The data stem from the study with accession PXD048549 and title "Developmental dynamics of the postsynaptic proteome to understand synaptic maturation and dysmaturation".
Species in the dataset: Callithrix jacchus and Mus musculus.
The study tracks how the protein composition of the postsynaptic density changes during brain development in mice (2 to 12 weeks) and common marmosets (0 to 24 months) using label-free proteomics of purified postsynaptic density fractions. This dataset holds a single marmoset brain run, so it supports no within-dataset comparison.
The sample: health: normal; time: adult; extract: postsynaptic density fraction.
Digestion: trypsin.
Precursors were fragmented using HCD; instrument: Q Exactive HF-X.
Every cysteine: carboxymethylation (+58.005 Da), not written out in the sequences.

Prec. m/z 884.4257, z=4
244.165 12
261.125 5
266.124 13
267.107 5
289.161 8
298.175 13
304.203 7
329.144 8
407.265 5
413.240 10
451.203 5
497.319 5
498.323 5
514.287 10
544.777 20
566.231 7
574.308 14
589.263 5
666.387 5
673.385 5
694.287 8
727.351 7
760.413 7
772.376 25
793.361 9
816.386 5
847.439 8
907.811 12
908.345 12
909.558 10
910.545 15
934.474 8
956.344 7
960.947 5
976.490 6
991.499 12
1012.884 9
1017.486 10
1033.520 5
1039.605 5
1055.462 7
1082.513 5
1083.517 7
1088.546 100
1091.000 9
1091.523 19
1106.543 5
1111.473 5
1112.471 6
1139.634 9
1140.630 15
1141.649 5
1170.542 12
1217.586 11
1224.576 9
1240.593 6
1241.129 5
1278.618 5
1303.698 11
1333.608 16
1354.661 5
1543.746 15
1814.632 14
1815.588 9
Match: GHAGQDQVDFGQTELHTVLFHEPGSSSVWVGGR [confident]
Theoretical neutral mass: 3533.6712 Da | Precursor mass error: +0.7 ppm | Explained intensity: 46% | Bond coverage: 20 of 32 | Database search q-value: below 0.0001 | From protein: Semaphorin-7A (SEMA7A, U3NLN1) | Location: 56-88 | Taxon: Callithrix jacchus
Fragment annotation:
244.165 12 unknown
261.125 5 unknown
266.124 13 b3
267.107 5 int. HE
289.161 8 y3
298.175 13 unknown
304.203 7 unknown
329.144 8 int. PGSS
407.265 5 unknown
413.240 10 unknown
451.203 5 b5
497.319 5 unknown
498.323 5 unknown
514.287 10 unknown
544.777 20 y11++
566.231 7 b6
574.308 14 y5
589.263 5 unknown
666.387 5 unknown
673.385 5 y6
694.287 8 b7
727.351 7 unknown
760.413 7 y7
772.376 25 unknown
793.361 9 b8
816.386 5 b22+++
847.439 8 y8
907.811 12 unknown
908.345 12 unknown
909.558 10 unknown
910.545 15 unknown
934.474 8 y9
956.344 7 unknown
960.947 5 b18++
976.490 6 y18++
991.499 12 y10
1012.884 9 unknown
1017.486 10 b19++
1033.520 5 unknown
1039.605 5 unknown
1055.462 7 b10
1082.513 5 b20-NH3++
1083.517 7 unknown
1088.546 100 y11
1091.000 9 b20++
1091.523 19 unknown
1106.543 5 unknown
1111.473 5 unknown
1112.471 6 b11
1139.634 9 unknown
1140.630 15 unknown
1141.649 5 unknown
1170.542 12 unknown
1217.586 11 y12
1224.576 9 unknown
1240.593 6 unknown
1241.129 5 unknown
1278.618 5 unknown
1303.698 11 unknown
1333.608 16 unknown
1354.661 5 y13
1543.746 15 unknown
1814.632 14 unknown
1815.588 9 unknown